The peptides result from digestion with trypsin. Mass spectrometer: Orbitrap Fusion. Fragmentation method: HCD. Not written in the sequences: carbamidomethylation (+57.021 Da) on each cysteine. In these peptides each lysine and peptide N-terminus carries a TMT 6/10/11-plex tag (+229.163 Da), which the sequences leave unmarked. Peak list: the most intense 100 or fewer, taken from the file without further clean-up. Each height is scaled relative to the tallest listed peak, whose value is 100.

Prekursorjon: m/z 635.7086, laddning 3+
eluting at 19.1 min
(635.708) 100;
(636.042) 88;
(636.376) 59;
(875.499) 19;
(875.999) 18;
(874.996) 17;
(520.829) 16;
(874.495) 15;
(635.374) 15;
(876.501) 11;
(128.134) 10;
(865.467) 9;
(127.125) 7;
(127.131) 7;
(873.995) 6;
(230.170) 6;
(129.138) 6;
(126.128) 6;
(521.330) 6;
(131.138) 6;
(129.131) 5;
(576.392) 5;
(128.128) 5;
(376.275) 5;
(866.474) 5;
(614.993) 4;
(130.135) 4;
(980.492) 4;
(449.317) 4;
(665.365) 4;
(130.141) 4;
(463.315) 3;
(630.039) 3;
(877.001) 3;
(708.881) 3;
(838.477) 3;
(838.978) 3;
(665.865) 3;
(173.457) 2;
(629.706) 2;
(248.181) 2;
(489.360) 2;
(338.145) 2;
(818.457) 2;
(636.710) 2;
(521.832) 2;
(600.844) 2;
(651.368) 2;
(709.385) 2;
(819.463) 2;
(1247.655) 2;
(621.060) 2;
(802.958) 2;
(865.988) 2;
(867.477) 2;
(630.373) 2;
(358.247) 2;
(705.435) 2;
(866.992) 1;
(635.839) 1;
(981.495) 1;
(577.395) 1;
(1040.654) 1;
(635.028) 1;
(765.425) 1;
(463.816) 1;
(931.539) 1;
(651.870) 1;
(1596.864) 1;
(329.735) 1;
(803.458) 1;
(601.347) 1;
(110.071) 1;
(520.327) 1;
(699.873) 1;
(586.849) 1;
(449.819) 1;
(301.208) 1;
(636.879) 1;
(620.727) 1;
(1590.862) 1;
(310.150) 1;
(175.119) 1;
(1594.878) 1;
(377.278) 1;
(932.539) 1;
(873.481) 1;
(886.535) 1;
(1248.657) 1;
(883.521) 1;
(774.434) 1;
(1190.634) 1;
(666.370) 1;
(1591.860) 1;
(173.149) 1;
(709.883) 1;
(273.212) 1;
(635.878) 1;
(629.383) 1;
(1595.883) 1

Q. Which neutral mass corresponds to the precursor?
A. The m/z less the proton mass (1.00728), all multiplied by 3, is 1904.104 Da.

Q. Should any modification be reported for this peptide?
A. Modifications to report: none.

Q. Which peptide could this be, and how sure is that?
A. AKGPIDCESLK
Confidence: high, 99%

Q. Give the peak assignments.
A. 376.275 -> y1 +K; 489.360 -> y2 +L; 576.392 -> y3 +S; 705.435 -> y4 +E; 865.467 -> y5 +C; 980.492 -> y6 +D; 1190.634 -> y8 +PI; 1247.655 -> y9 +G; 802.958 -> y10++ +K; 301.208 -> b1 +A; 329.735 -> b2++ +K; 358.247 -> b3++ +G; 463.315 -> b5++ +PI; 1040.654 -> b6 +D; 520.829 -> b6++; 600.844 -> b7++ +C; 665.365 -> b8++ +E; 708.881 -> b9++ +S; 765.425 -> b10++ +L; 699.873 -> b9-H2O++; 273.212 -> a1; 629.706 -> p-H2O+++; 630.039 -> p-NH3+++; 635.708 -> p+++; 230.170 -> cleaved tag; 126.128 -> tag reporter; 127.125 -> tag reporter; 127.131 -> tag reporter; 128.128 -> tag reporter; 128.134 -> tag reporter; 129.131 -> tag reporter; 129.138 -> tag reporter; 130.135 -> tag reporter; 130.141 -> tag reporter; 131.138 -> tag reporter; 377.278 -> y1 isotope; 463.816 -> b5++ isotope; 521.330 -> b6++ isotope; 521.832 -> b6++ 2nd isotope; 577.395 -> y3 isotope; 601.347 -> b7++ isotope; 630.373 -> p-NH3+++ isotope; 636.042 -> p+++ isotope; 636.376 -> p+++ 2nd isotope; 636.710 -> p+++ 3rd isotope; 665.865 -> b8++ isotope; 666.370 -> b8++ 2nd isotope; 709.385 -> b9++ isotope; 709.883 -> b9++ 2nd isotope; 803.458 -> y10++ isotope; 866.474 -> y5 isotope; 867.477 -> y5 2nd isotope; 981.495 -> y6 isotope; 1248.657 -> y9 isotope